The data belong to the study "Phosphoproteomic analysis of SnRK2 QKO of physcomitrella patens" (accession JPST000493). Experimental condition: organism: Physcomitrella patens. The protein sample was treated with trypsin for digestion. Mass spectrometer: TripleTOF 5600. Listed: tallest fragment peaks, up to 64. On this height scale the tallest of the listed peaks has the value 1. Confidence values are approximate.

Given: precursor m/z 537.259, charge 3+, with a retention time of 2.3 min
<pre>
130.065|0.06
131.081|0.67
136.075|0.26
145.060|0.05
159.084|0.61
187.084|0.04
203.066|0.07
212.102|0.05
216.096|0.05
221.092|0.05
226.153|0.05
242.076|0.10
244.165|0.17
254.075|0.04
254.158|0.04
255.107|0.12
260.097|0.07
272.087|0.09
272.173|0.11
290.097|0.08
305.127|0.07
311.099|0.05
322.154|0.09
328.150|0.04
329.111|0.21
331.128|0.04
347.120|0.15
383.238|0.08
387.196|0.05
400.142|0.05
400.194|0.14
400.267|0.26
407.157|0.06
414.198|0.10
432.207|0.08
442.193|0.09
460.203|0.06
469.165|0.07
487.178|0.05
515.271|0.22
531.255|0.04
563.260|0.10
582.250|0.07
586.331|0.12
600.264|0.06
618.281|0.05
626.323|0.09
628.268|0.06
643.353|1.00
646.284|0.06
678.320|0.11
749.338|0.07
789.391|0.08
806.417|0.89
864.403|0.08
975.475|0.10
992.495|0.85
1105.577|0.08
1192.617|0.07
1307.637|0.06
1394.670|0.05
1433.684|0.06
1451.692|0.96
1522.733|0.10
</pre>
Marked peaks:
244.17,y2 +PK
400.27,y3 +R
586.33,y5 +AD
643.35,y6 +G
806.42,y7 +Y
992.50,y8 +W
1105.58,y9 +I
1192.62,y10 +S
1307.64,y11 +D
1394.67,y12 +S
1451.69,y13 +G
1522.73,y14 +A
216.10,b3 +SAG
226.15,y2-H2O
383.24,y3-NH3
626.32,y6-NH3
789.39,y7-NH3
975.48,y8-NH3
1433.68,y13-H2O
400.14,b5-H2O
487.18,b6-H2O
600.26,b7-H2O
131.08,a2
531.26,precursor-H2O^3
145.06,internal GS
203.07,internal SD
221.09,internal YG
272.09,internal SDS-H2O
290.10,internal SDS
331.13,internal AGSD
347.12,internal GSDS
400.19,internal GADR
407.16,internal YGAD
136.08,immonium Y
Sequence: SAGSDSIWYGADRPK (almost certain)
Elemental formula: C70H104N20O24
Monoisotopic mass: 1608.7532 Da
Bond coverage: 12 of 14
Order taken from the database: A11-D12, P14-K15